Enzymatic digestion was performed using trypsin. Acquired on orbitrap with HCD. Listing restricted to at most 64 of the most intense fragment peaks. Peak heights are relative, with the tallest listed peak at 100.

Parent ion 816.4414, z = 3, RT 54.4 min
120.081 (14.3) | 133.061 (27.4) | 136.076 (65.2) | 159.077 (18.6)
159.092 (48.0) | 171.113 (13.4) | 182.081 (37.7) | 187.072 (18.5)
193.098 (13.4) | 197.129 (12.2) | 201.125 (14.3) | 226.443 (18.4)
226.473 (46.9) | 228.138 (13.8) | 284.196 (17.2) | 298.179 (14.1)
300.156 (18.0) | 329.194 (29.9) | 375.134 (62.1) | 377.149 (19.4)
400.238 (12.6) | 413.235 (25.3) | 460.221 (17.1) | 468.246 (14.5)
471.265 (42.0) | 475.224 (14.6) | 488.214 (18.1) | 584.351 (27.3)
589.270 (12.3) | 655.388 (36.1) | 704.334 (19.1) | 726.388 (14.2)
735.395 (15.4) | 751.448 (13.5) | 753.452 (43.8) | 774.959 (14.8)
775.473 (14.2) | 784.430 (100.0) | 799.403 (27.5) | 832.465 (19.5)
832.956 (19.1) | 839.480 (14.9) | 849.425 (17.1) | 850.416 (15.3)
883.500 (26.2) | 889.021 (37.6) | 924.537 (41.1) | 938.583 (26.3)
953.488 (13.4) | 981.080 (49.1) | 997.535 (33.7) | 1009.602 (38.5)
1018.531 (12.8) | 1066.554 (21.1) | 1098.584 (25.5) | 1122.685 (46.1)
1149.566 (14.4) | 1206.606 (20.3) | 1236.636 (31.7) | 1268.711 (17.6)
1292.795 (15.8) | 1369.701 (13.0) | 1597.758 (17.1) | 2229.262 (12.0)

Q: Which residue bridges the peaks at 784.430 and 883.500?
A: The match is valine (V): gap 99.070, residue mass 99.068.

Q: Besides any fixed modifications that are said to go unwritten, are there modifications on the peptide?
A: No.

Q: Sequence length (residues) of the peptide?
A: Residues: 24.

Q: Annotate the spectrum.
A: 171.113 (b2); 284.196 (b3); 300.156 (int(GIE)); 329.194 (y3); 400.238 (y4); 413.235 (b4); 468.246 (int(IEPQ)); 471.265 (y5); 584.351 (y6); 655.388 (y7); 751.448 (b7); 784.430 (y8); 883.500 (y9); 997.535 (y10); 1066.554 (b10); 1098.584 (y11); 1236.636 (b12); 1268.711 (y13)

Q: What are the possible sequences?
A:
- IGIEPQIEDALGLTNVEAIAAGPR - 99%

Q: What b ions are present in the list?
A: b2, b3, b4, b7, b10 and b12.

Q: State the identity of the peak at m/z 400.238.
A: m/z 400.238 represents y4, namely the last 4 residues (AGPR), charge 1+.

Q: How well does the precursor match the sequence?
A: The deviation from the calculated m/z of 816.4429 is -1.8 ppm.